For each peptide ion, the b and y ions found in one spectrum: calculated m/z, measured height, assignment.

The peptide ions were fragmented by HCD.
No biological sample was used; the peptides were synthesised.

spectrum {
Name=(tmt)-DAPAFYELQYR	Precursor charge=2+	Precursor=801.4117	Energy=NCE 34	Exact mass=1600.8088
1427.704=10% b(10)+
1264.641=12% b(9)+
1257.626=67% y(10)+
1186.589=99% y(9)+
1136.583=23% b(8)+
1089.536=11% y(8)+
1023.498=51% b(7)+
1018.499=11% y(7)+
894.456=29% b(6)+
871.431=10% y(6)+
731.393=70% b(5)+
584.324=24% b(4)+
579.325=44% y(4)+
416.234=71% b(2)+
345.197=100% b(1)+
175.119=41% y(1)+
}

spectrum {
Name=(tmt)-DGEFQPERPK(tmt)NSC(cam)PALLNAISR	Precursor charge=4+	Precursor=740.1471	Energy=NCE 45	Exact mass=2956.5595
1315.679=7% y(12)+
1201.636=7% y(11)+
1114.604=6% y(10)+
1086.549=6% b(15)++
1076.597=7% y(17)++
1051.031=4% b(14)++
1032.484=13% b(7)+
954.573=56% y(9)+
928.490=4% b(21)+++
922.489=4% b(12)++
885.498=9% y(14)++
857.520=21% y(8)+
838.105=6% b(18)+++
806.388=54% b(5)+
786.483=30% y(7)+
762.396=13% b(16)+++
724.702=39% b(15)+++
701.023=9% b(14)+++
678.330=51% b(4)+
673.399=45% y(6)+
668.672=22% b(13)+++
615.328=6% b(12)+++
594.796=5% b(8)++
586.318=7% b(11)+++
560.315=43% y(5)+
531.261=100% b(3)+
446.272=19% y(4)+
402.219=13% b(2)+
375.235=10% y(3)+
345.197=34% b(1)+
262.151=18% y(2)+
175.119=80% y(1)+
}

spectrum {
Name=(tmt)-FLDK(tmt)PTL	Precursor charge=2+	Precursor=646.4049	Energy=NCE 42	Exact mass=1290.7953
915.571=7% y(6)+
802.487=9% y(5)+
687.460=42% y(4)+
605.350=100% b(3)+
580.858=3% b(6)++
530.334=4% b(5)++
490.323=21% b(2)+
481.807=14% b(4)++
377.239=51% b(1)+
330.202=11% y(3)+
233.150=4% y(2)+
}